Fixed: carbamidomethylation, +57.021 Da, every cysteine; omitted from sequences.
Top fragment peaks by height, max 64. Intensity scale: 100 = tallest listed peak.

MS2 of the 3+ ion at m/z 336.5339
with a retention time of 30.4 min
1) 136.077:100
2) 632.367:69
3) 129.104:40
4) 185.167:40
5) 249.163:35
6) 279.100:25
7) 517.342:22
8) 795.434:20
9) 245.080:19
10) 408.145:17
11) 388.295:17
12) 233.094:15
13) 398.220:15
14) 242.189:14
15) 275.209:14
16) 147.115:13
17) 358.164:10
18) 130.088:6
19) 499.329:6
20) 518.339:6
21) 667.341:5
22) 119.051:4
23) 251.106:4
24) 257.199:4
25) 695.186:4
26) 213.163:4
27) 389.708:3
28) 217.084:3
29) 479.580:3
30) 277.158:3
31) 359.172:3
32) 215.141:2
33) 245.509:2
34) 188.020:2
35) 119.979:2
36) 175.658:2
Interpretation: VLYDELKK
Estimated confidence: toss-up, 50%
Alternative assignments: VLYDEIKK (toss-up, 50%)
Precursor neutral mass: 1006.580 Da
Peak labels, taking the likeliest candidate:
147.12: y1
275.21: y2
388.30: y3
517.34: y4
632.37: y5
795.43: y6
398.22: y6^2
213.16: b2
129.10: y1-H2O
130.09: y1-NH3
257.20: y2-H2O
499.33: y4-H2O
389.71: y6-NH3^2
185.17: a2
217.08: internal DE-CO
242.19: internal LK
245.08: internal DE
249.16: internal LY-CO
251.11: internal YD-CO
277.16: internal LY
279.10: internal YD
358.16: internal DEL
408.15: internal YDE
136.08: imm. Y

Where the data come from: The sample is from Homo sapiens. Ion dissociation was performed by HCD.